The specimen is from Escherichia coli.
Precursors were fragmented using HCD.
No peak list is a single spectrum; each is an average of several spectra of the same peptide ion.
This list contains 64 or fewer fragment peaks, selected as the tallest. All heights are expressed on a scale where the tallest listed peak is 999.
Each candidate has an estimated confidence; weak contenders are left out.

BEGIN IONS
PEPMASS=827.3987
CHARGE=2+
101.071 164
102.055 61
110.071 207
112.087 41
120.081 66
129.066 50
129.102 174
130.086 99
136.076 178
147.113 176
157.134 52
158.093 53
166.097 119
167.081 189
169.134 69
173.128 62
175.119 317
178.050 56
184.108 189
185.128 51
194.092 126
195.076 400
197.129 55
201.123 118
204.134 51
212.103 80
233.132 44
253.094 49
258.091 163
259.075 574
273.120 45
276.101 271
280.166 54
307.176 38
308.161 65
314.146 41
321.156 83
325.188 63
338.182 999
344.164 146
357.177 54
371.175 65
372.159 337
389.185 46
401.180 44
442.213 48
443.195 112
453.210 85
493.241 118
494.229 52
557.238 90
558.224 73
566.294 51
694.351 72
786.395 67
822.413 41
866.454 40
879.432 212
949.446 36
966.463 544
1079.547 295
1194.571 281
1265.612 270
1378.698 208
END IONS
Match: QM[Oxidation]LADISGQQLDYR
Conf.: 99%
Chemical formula: C69H112N20O25S | Backbone bonds with an ion: 12 of 13 | Source protein: Xylulose kinase (xylB, P09099) | Protein positions: 404-417 | Residues the ladder does not order: Q1-M2
Labelled peaks: [(338.182, "y2"), (259.075, "b2-NH3"), (966.463, "y8"), (372.159, "b3-NH3"), (175.119, "y1"), (1079.547, "y9"), (1194.571, "y10"), (276.101, "b2"), (1265.612, "y11"), (879.432, "y7"), (1378.698, "y12"), (136.076, "Y immonium"), (101.071, "a1"), (258.091, "b2-H2O"), (201.123, "internal-IS"), (443.195, "b4-NH3"), (557.238, "b5-H2O"), (453.210, "y3"), (321.156, "y2-NH3"), (212.103, "b2-CH4SO"), (558.224, "b5-NH3"), (694.351, "y5"), (371.175, "b3-H2O"), (325.188, "b3-CH4SO"), (173.128, "internal-IS-CO"), (357.177, "internal-QLD"), (158.093, "y1-NH3"), (157.134, "internal-LA-CO"), (185.128, "internal-LA"), (566.294, "y4"), (442.213, "b4-H2O"), (389.185, "b3"), (273.120, "internal-SGQ"), (401.180, "internal-SGQQ"), (112.087, "R-NH3 immonium"), (822.413, "y6"), (314.146, "internal-GQQ"), (949.446, "y8-NH3")]